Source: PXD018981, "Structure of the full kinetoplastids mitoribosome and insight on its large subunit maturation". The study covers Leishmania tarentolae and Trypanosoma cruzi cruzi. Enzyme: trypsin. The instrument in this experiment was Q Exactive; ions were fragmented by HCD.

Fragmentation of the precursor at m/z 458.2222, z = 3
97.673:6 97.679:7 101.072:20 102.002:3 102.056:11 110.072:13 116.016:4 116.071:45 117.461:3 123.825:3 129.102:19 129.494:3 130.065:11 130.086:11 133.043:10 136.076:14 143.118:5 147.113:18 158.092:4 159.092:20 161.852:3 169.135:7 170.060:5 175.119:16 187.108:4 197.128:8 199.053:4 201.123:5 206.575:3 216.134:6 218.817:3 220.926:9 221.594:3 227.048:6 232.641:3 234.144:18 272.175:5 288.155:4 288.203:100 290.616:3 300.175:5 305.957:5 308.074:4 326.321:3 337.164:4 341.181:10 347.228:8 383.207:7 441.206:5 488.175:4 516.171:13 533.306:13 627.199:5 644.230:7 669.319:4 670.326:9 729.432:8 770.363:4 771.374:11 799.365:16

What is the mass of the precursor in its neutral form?
In daltons, 1371.645, from (m/z − 1.00728) × 3.

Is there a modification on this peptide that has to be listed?
Yes, it carries carbamidomethylation on C1 and oxidation on M2.

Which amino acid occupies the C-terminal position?
Lysine [K].

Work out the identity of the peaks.
159.092 → Imm-W
101.072 → Imm-Q
129.102 → y1-H2O
147.113 → y1
234.144 → y2
110.072 → Imm-H
516.171 → b4
533.306 → y4
130.086 → y1-NH3
133.043 → a1
729.432 → y6
347.228 → y3
644.230 → b5
383.207 → PVW internal
216.134 → y2-H2O
627.199 → b5-NH3
337.164 → AHQ internal
488.175 → a4
308.074 → b2

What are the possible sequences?
C(cam)M(ox)AHQPVWLSK
Confidence in the match: 0.99
Other candidates: none